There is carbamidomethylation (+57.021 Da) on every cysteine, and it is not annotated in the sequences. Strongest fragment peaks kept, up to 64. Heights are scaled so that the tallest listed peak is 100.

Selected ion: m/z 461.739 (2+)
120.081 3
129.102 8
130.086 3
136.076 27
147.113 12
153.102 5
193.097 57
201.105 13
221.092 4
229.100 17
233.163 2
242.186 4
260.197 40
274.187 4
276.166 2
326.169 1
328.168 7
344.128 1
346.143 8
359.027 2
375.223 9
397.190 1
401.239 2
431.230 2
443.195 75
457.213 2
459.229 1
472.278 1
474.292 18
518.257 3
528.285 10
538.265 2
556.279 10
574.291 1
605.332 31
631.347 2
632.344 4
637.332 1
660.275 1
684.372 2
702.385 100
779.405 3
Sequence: GYPMVDIK
Chance of being right: 99%
Modifications: none | Molecular formula: C42H67N9O12S | Share of listed intensity explained: 89% | Protein: Elongation factor G (fusA, A0A0V8RY34) | Residues: 570-577 | Species: Schaalia odontolytica | Precursor neutral mass: 921.463 Da | Cleavage: one end was not made by the enzyme | Residues the ladder does not order: G1-Y2
Labelled peaks: y1-H2O = 129.102 | y1-NH3 = 130.086 | Imm-Y = 136.076 | y1 = 147.113 | a2 = 193.097 | int PM-CO = 201.105 | b2 = 221.092 | int PM = 229.100 | y2-H2O = 242.186 | y2 = 260.197 | int PMV = 328.168 | int MVD = 346.143 | y3 = 375.223 | int PMVD = 443.195 | int MVDI = 459.229 | y4 = 474.292 | int PMVDI = 556.279 | y5 = 605.332 | y6-H2O = 684.372 | y6 = 702.385

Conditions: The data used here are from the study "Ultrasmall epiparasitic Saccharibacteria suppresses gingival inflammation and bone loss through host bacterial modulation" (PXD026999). Sampled organism(s): Schaalia odontolytica. Conditions of this sample: material: cell wall; medium: brain heart infusion (BHI) broth; time: 24 h growth; extract: mutanolysin-released cell wall proteins. The enzyme used for digestion was trypsin. Acquired on Orbitrap Fusion.